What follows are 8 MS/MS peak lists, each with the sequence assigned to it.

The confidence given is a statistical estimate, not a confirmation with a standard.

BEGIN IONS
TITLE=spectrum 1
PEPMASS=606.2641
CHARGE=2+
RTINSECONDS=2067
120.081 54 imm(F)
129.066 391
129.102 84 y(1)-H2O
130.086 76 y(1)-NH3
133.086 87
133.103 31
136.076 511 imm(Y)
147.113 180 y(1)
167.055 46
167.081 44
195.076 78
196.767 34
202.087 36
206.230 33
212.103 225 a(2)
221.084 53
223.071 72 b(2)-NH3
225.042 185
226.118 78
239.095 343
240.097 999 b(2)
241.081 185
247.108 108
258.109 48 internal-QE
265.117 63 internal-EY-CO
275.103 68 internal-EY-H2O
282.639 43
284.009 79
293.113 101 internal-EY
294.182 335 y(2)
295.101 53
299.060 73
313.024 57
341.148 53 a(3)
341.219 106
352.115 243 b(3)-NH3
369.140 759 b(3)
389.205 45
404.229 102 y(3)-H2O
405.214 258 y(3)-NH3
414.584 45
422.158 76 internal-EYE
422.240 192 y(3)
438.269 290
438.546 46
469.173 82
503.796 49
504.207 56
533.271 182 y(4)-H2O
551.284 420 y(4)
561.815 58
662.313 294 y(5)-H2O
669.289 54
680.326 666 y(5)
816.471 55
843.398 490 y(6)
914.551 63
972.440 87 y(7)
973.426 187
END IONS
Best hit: [Gln->pyro-Glu]-QQEYEEQFK
Conf.: very strong, 99%
Next best: none close
Share of listed intensity explained: 68%
Backbone bonds with an ion: 7 of 8
Species: Homo sapiens
Measured neutral mass: 1210.514 Da
Order taken from the database: Q1-Q2

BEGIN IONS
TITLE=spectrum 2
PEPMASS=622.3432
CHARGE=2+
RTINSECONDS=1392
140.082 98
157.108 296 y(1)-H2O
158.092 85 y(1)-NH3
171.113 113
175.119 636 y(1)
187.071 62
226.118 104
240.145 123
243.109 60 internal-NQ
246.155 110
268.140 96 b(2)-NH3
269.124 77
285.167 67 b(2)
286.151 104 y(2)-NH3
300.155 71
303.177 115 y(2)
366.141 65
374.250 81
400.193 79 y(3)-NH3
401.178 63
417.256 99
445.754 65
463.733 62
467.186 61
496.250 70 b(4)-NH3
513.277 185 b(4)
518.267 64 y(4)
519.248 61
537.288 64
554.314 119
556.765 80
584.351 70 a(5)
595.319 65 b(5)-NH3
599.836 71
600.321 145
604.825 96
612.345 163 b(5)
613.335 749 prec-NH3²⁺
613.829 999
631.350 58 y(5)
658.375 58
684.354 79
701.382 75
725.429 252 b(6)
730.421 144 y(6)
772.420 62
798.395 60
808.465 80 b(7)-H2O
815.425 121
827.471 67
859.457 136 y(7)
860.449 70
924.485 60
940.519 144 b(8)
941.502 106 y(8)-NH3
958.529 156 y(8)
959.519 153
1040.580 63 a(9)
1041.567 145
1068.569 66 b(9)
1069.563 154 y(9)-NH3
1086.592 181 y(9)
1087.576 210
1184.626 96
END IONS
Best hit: RQVEVLTNQR picked at isotope +1
Conf.: strong, 90%
Next best: none close
Share of listed intensity explained: 52%
Backbone bonds with an ion: 8 of 9
Species: Homo sapiens
Measured neutral mass: 1242.672 Da (M+1 peak)
Order taken from the database: T7-N8

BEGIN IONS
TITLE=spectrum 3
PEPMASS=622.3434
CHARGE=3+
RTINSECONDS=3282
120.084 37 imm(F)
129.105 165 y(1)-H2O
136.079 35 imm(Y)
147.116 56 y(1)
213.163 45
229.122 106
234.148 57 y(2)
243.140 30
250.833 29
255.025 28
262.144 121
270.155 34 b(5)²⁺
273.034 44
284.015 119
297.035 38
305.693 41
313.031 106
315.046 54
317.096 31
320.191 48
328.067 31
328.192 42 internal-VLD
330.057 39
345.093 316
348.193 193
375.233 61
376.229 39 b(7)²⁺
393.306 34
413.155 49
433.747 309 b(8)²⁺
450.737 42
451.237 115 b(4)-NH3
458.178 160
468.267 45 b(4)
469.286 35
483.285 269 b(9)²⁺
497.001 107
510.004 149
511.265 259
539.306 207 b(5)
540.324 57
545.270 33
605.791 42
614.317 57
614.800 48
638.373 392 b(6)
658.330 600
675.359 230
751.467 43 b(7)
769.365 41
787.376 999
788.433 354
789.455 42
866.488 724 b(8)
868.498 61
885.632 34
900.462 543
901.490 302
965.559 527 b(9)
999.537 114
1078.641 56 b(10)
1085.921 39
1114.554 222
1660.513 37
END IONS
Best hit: KNPQAVLDVLKFYDSK
Conf.: strong, 90%
Next best: none close
Share of listed intensity explained: 34%
Backbone bonds with an ion: 9 of 15
Species: Homo sapiens
Measured neutral mass: 1864.008 Da
Order taken from the database: K1-Q4, K11-D14

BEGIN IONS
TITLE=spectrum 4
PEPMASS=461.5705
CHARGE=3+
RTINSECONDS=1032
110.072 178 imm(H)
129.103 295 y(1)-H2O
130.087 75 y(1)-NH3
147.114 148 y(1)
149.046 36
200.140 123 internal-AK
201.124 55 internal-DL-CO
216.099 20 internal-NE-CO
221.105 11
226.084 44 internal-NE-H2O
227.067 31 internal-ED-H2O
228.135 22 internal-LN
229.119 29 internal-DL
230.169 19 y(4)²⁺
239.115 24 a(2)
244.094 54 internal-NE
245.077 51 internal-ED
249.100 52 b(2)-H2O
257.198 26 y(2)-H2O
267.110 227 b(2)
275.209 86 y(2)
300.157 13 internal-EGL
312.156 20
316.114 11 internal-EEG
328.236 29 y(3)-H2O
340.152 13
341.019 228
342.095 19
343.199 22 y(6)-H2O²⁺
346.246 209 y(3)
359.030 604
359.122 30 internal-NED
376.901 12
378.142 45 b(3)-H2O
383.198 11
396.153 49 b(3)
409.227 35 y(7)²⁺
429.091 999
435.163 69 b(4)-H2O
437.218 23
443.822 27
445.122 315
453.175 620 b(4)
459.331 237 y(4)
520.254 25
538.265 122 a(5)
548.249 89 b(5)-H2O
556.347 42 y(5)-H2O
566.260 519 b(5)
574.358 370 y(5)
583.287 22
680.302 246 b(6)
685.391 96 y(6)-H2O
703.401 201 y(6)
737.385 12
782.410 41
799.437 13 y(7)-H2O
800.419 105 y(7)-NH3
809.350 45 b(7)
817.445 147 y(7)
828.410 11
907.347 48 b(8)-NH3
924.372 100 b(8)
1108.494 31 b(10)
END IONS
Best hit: HEEGLNEDLAKK
Conf.: very strong, 99%
Next best: none close
Share of listed intensity explained: 68%
Backbone bonds with an ion: 10 of 11
Species: Homo sapiens
Measured neutral mass: 1381.690 Da
Order taken from the database: H1-E2

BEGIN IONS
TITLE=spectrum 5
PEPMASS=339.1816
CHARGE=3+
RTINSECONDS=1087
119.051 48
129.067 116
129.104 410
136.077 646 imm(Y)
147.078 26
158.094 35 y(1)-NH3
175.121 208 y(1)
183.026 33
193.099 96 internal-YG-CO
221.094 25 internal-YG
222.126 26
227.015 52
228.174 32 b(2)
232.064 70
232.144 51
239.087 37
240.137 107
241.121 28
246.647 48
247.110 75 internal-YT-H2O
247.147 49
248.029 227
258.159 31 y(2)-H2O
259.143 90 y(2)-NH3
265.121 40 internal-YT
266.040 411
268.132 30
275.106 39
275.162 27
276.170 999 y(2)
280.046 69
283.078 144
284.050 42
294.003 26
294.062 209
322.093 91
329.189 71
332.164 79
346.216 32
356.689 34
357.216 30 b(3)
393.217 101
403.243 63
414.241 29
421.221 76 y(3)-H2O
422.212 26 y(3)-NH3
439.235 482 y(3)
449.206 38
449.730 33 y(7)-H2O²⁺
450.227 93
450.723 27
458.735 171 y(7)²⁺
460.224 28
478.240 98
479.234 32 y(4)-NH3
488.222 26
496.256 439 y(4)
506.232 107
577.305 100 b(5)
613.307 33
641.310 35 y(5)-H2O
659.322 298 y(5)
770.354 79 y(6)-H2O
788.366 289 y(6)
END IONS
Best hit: VKEYGYTR
Conf.: very strong, 99%
Next best: none close
Share of listed intensity explained: 57%
Backbone bonds with an ion: 7 of 7
Species: Homo sapiens
Measured neutral mass: 1014.523 Da
Order taken from the database: none

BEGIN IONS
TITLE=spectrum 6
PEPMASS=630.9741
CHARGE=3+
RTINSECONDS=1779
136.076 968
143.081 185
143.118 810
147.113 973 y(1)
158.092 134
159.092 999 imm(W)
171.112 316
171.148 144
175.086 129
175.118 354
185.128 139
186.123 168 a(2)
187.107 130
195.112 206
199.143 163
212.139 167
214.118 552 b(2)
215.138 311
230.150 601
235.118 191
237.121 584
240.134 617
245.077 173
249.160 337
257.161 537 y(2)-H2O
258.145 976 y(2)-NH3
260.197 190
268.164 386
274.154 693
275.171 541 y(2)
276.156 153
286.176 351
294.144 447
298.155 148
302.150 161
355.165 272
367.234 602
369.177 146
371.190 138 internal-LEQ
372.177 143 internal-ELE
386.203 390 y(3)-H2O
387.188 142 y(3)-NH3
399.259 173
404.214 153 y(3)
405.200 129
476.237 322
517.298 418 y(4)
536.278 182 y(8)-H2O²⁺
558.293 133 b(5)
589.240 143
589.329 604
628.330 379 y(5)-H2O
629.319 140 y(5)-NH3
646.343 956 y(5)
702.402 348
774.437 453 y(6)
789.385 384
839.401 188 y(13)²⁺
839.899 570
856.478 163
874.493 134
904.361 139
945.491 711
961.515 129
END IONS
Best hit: [Carbamyl]-AVTKDEDEWKELEQK
Conf.: very strong, 99%
Next best: none close
Share of listed intensity explained: 38%
Backbone bonds with an ion: 8 of 14
Species: Homo sapiens
Measured neutral mass: 1889.900 Da
Order taken from the database: A1-V2, T3-D5, E6-W9

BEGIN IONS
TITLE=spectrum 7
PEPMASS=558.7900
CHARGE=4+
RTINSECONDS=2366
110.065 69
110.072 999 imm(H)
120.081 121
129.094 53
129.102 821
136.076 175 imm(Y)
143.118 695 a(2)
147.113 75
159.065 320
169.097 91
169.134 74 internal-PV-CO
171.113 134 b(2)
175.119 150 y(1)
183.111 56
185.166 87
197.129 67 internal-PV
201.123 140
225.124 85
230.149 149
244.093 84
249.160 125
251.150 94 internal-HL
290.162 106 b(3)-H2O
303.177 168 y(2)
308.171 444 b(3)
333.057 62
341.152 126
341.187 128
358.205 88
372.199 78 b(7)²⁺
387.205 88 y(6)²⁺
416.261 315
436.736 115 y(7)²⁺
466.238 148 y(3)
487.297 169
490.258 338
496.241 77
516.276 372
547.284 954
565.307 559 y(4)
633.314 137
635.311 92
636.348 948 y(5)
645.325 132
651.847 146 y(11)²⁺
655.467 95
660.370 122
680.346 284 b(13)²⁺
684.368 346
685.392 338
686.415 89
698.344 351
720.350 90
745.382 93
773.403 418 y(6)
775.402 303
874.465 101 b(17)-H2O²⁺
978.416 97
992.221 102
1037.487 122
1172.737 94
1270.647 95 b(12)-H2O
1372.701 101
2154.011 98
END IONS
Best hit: AVHLQGHEGPVYAVHAVYQR picked at isotope +1
Conf.: strong, 85%
Next best: AVHLQ[Deamidated]GHEGPVYAVHAVYQR, very weak, 5%
A deamidated peptide is hard to tell from a heavier isotope of the unmodified one.
Share of listed intensity explained: 44%
Backbone bonds with an ion: 11 of 19
Species: Homo sapiens
Measured neutral mass: 2231.131 Da (M+1 peak)
Order taken from the database: A1-V2, L4-H7, E8-G9, P10-A13

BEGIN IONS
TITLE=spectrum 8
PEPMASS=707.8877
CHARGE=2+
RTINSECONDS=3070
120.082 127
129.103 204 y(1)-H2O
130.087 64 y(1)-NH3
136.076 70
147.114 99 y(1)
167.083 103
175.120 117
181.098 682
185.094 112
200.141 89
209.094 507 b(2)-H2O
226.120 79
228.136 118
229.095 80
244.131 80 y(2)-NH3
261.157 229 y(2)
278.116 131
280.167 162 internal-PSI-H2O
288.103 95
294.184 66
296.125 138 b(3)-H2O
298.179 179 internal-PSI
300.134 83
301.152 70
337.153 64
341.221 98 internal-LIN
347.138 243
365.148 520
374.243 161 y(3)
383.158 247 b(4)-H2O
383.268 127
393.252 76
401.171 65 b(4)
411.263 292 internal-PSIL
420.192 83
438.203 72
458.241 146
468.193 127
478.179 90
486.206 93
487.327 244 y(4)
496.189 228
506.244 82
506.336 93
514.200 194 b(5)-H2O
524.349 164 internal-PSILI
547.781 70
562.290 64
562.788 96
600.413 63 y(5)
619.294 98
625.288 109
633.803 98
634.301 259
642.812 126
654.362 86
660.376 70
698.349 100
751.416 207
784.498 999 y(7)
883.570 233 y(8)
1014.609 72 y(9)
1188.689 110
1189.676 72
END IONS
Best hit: [Acetyl]-SPSSMVPSILINK
Conf.: very strong, 99%
Next best: none close
Share of listed intensity explained: 44%
Backbone bonds with an ion: 8 of 12
Species: Homo sapiens
Measured neutral mass: 1413.761 Da
Order taken from the database: S1-S4, P7-S8

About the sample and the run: Sample: Homo sapiens. The enzyme used for digestion was trypsin. Dissociation method: HCD.